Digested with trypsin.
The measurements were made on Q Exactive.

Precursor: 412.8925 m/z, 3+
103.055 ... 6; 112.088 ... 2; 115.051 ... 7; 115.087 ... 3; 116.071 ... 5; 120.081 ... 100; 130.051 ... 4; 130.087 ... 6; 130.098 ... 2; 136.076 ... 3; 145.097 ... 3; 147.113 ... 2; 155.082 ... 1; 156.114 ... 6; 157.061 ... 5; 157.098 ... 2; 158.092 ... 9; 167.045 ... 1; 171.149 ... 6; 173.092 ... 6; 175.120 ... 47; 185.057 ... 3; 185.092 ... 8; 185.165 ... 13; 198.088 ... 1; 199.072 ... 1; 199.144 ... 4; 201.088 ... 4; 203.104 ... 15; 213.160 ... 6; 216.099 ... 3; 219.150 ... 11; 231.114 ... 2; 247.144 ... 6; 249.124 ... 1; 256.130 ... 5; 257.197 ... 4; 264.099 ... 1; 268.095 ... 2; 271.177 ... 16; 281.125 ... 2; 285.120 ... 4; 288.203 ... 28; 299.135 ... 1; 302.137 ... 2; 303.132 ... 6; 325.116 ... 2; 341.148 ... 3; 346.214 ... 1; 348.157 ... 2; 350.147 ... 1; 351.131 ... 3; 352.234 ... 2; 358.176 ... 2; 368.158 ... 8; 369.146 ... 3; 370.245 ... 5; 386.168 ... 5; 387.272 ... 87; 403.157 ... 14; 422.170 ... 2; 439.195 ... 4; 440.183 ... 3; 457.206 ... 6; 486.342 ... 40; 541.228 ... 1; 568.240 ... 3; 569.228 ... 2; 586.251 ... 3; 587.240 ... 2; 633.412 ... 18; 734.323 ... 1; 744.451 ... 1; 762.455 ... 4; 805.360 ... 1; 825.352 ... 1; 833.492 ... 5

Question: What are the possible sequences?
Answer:
1. SNTTAEFVVIR - 0.99

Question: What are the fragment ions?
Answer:
112.09 imm(R-NH3)
120.08 imm(F)
145.10 internal TA-CO
155.08 internal TA-H2O
158.09 y1-NH3
171.15 internal VV-CO
173.09 internal TA
175.12 y1
185.06 b2-NH3
185.09 internal TT-H2O
185.17 internal VI-CO
198.09 internal NT-H2O
199.14 internal VV
201.09 internal AE
203.10 internal TT
213.16 internal VI
216.10 internal NT
219.15 internal FV-CO
247.14 internal FV
271.18 y2-NH3
285.12 b3-H2O
288.20 y2
302.14 internal TAE
303.13 b3
346.21 internal FVV
348.16 internal AEF
370.25 y3-NH3
386.17 b4-H2O
387.27 y3
457.21 b5-H2O
486.34 y4
586.25 b6-H2O
587.24 b6-NH3
633.41 y5
762.46 y6
833.49 y7